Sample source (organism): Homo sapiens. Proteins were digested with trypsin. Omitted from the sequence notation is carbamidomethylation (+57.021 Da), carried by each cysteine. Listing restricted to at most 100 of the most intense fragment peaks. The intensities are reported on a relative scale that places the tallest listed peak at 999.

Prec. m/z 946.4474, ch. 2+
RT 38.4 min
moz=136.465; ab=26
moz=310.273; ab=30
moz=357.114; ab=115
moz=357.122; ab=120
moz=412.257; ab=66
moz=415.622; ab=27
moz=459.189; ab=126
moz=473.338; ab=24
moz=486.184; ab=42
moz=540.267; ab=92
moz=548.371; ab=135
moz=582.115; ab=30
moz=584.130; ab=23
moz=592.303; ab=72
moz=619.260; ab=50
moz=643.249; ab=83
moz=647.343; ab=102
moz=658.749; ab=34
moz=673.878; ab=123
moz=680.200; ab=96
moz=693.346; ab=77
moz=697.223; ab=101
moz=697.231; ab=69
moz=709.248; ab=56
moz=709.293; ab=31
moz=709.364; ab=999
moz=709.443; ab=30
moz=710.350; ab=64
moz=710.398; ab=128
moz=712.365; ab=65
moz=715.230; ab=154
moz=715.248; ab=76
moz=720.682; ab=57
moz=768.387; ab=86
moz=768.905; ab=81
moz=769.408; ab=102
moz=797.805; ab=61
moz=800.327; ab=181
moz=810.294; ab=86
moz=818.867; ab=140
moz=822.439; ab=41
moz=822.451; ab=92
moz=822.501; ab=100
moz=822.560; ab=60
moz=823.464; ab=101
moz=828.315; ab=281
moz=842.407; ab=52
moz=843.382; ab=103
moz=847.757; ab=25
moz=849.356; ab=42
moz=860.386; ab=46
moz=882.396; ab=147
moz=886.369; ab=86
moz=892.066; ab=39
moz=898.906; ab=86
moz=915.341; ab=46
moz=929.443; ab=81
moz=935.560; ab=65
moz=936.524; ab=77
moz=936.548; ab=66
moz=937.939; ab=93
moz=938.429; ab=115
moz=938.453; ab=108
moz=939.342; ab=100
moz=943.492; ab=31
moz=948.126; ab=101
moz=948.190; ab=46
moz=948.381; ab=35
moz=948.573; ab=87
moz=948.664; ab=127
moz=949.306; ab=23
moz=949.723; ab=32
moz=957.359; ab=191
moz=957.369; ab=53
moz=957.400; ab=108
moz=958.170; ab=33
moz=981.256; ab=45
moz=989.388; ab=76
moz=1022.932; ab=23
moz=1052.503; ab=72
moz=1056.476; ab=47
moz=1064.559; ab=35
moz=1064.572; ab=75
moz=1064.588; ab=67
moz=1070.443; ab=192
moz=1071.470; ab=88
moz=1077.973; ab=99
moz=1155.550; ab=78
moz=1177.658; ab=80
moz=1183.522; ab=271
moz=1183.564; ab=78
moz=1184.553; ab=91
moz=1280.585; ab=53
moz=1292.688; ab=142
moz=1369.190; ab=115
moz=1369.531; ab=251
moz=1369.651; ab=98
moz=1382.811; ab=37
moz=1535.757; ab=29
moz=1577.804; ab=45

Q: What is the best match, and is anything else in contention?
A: {"IY[+79.9663]GADDIELLPEAQHK": 0.99}

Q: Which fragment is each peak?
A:
| m/z | ion |
|---|---|
| 357.122 | b2 |
| 697.223 | b6-18 |
| 709.364 | y6 |
| 715.230 | b6 |
| 768.387 | y14^2 |
| 800.327 | a7 |
| 810.294 | b7-18 |
| 822.451 | y7 |
| 828.315 | b7 |
| 937.939 | precursor-17^2 |
| 939.342 | b8-18 |
| 957.359 | b8 |
| 1064.572 | y9 |
| 1070.443 | b9 |
| 1177.658 | y10 |
| 1183.522 | b10 |
| 1280.585 | b11 |
| 1292.688 | y11 |
| 1535.757 | y14 |

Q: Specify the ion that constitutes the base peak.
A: Ion y6 is the peak at m/z 709.364: the last 6 residues (PEAQHK), charge 1+.

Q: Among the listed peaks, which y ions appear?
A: y6, y7, y9, y10, y11 and y14.

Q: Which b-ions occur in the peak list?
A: b2, b6, b7, b8, b9, b10 and b11.

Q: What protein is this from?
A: C-1-tetrahydrofolate synthase, cytoplasmic (MTHFD1, P11586), residues 833 to 848.